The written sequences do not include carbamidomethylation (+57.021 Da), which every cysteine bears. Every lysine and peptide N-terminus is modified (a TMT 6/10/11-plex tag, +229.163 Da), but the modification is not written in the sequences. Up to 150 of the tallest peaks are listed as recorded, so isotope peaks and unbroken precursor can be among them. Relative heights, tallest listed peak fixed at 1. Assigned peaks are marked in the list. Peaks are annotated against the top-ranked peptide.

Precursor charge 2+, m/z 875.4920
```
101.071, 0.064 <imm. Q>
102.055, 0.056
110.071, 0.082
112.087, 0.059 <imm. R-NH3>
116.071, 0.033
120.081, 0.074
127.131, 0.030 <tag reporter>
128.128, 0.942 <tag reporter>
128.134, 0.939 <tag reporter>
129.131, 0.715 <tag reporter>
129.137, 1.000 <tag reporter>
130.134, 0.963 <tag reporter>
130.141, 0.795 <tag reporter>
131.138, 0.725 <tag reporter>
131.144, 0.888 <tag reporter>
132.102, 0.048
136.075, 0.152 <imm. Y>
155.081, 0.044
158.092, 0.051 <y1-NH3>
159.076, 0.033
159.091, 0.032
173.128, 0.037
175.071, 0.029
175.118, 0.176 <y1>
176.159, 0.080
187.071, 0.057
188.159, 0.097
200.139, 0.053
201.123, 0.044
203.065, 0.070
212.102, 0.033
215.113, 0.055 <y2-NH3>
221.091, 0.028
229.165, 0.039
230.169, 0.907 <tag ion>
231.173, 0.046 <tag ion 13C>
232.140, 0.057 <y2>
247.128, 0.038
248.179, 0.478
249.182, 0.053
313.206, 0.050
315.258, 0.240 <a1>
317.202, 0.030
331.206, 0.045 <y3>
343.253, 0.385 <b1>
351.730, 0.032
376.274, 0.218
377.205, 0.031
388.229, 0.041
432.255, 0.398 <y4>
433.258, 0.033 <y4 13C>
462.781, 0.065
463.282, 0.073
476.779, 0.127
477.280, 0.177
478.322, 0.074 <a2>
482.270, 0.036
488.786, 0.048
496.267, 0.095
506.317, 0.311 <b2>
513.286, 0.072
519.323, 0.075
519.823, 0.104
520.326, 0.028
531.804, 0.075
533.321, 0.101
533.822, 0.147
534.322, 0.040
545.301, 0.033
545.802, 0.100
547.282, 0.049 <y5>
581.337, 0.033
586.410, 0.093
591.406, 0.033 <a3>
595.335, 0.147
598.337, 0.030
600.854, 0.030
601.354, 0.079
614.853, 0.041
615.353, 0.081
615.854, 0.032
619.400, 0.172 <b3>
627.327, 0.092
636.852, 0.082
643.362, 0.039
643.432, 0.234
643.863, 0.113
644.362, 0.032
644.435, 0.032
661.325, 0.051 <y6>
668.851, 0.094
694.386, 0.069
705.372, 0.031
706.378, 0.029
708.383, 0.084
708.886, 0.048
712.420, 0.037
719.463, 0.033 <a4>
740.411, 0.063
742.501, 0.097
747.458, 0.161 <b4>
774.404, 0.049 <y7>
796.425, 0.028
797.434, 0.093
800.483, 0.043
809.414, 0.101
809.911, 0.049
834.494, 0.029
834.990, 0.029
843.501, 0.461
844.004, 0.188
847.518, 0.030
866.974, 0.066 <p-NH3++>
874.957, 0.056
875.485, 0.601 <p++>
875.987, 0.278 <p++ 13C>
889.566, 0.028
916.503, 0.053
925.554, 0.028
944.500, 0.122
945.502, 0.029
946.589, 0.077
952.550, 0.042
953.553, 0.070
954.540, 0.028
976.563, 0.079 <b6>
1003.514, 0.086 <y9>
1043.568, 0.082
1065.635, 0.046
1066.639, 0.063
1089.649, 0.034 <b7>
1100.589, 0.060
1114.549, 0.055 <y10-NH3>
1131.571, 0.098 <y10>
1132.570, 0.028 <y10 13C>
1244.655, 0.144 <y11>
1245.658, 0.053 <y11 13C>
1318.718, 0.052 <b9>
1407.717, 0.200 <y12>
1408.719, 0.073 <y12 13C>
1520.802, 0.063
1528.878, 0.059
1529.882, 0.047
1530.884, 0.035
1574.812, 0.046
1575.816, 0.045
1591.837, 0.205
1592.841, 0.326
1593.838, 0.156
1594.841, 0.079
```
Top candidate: LYLQQTLNDTVGR
How sure: 99%
Elemental formula: C74[13C]4H129N20[15N]O24 | Mass error: +4.0 ppm | Share of listed intensity explained: 61% | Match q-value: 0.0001 | Source protein: Hypoxia-inducible factor 1-alpha inhibitor (HIF1AN, Q9NWT6) | Residues: 144-156 | Stretches of unproven order: Q5-T6

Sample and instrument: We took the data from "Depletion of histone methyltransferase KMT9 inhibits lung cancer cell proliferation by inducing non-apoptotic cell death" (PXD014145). Sample source (organism): Homo sapiens. Experimental condition: strain: A549; material: cells; time: 3 days after transfection; medium: DMEM with 10% fetal calf serum; mixed conditions: siControl and siKMT9alpha knock-down, 4 replicates each. Digestion protease: trypsin. The measurements used Q Exactive as the mass spectrometer and HCD for fragmentation.